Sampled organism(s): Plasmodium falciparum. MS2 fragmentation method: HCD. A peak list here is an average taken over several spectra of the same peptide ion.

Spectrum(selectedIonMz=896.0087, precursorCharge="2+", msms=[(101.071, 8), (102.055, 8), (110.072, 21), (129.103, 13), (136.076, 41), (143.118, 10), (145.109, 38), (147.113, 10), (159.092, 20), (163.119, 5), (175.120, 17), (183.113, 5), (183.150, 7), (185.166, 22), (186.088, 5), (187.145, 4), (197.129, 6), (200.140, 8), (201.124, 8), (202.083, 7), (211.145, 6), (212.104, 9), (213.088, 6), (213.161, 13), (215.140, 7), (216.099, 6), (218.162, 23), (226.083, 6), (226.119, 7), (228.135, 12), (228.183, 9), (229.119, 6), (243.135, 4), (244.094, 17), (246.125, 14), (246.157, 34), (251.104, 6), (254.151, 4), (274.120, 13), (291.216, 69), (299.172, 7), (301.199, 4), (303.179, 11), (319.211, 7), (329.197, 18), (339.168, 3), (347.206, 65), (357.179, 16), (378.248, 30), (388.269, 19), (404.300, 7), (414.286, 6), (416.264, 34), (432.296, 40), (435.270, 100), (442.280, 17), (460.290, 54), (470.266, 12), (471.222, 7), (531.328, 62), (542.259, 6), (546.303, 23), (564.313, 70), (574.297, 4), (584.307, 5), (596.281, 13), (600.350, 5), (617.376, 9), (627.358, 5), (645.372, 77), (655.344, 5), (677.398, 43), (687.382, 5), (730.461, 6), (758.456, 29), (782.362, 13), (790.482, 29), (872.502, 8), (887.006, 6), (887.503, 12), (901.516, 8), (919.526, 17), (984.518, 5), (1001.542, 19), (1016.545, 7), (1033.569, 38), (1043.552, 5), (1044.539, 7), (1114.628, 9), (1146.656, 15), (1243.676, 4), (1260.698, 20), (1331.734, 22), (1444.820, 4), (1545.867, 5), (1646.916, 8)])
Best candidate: [+144.1021]-TTIANINELIEGSK[+144.1021]
Est. probability: 0.99
Mods: an iTRAQ 4-plex tag on the N-terminus and an iTRAQ 4-plex tag on K14
Bond coverage: 13 of 13
Taxon: Plasmodium falciparum
Fragment matches:
291.216 → y1
378.248 → y2
435.270 → y3
564.313 → y4
677.398 → y5
790.482 → y6
919.526 → y7
1033.569 → y8
1146.656 → y9
1260.698 → y10
1331.734 → y11
1444.820 → y12
1545.867 → y13
246.157 → b1
347.206 → b2
460.290 → b3
531.328 → b4
645.372 → b5
758.456 → b6
872.502 → b7
1001.542 → b8
1114.628 → b9
546.303 → y4-H2O
901.516 → y7-H2O
1016.545 → y8-NH3
1243.676 → y10-NH3
329.197 → b2-H2O
442.280 → b3-H2O
627.358 → b5-H2O
984.518 → b8-NH3
218.162 → a1
319.211 → a2
432.296 → a3
617.376 → a5
730.461 → a6
887.006 → precursor-H2O 2+
887.503 → precursor-NH3 2+
186.088 → AN internal
187.145 → TI-CO internal
197.129 → TI-H2O internal
200.140 → NI-CO internal
215.140 → TI internal
216.099 → NE-CO internal
226.083 → NE-H2O internal
228.135 → NI internal
243.135 → EL internal
244.094 → NE internal
299.172 → IAN internal
339.168 → INE-H2O internal
357.179 → INE internal
470.266 → INEL internal
471.222 → NINE internal
102.055 → imm(E)
145.109 → cleaved tag